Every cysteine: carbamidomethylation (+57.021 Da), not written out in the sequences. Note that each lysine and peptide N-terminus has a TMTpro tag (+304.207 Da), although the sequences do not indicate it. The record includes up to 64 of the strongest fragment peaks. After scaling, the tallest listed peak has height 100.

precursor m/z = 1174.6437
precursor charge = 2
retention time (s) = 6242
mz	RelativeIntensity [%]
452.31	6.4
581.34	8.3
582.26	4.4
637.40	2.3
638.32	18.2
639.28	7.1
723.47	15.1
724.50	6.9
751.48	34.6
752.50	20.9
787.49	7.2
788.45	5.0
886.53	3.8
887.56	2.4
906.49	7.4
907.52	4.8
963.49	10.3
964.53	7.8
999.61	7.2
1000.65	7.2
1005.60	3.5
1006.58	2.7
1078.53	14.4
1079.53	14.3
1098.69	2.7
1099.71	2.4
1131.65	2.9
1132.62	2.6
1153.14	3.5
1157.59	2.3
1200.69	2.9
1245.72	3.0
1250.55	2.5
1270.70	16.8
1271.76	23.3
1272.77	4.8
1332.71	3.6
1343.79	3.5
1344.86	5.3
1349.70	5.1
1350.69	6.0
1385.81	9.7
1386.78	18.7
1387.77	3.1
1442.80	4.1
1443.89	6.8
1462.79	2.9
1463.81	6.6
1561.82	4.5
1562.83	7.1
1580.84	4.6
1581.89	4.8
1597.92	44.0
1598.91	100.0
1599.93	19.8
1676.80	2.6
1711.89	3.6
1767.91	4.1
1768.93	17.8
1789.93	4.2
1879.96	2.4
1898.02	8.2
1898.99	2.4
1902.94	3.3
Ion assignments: 787.49 = y7+; 886.53 = y8+ +V; 999.61 = y9+ +L; 1098.69 = y10+ +V; 1270.70 = y12+ +AT; 1385.81 = y13+ +D; 1597.92 = y15+ +PD; 1767.91 = y17+ +GI; 452.31 = b1+ +F; 581.34 = b2+ +E; 638.32 = b3+ +G; 751.48 = b4+ +I; 963.49 = b6+ +PD; 1078.53 = b7+ +D; 1250.55 = b9+ +AT; 1349.70 = b10+ +V; 1462.79 = b11+ +L; 1561.82 = b12+ +V; 1580.84 = y15-NH3+; 1879.96 = y18-NH3+; 1131.65 = b8-H2O+; 1332.71 = b10-NH3+; 723.47 = a4+; 639.28 = b3+ isotope; 752.50 = b4+ isotope; 887.56 = y8+ isotope; 964.53 = b6+ isotope; 1099.71 = y10+ isotope; 1581.89 = y15-NH3+ isotope
Candidate: FEGIPDDATVLVNILGTNR
Probability: 0.99
Modified residues: only the fixed ones
Matched intensity: 46%
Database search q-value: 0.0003
Source protein: Choice-of-anchor A family protein (KY5_0764, A0A291Q2F1)
Protein positions: 257-275
Precursor neutral mass: 2347.273 Da
Order not shown by the fragments: P5-D6, A8-T9, N13-R19

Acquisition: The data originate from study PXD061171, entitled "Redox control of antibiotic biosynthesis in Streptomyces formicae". The analysed material came from Streptomyces formicae. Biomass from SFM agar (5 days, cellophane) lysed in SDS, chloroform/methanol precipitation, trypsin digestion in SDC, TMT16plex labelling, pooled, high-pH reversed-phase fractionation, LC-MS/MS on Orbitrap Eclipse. The sample: material: whole-cell biomass; medium: SFM agar; time: 5 days growth. Enzymatic digestion was performed using trypsin. Measured on Orbitrap Eclipse (CID). Fragment masses are of low resolution, good to about 0.5 m/z.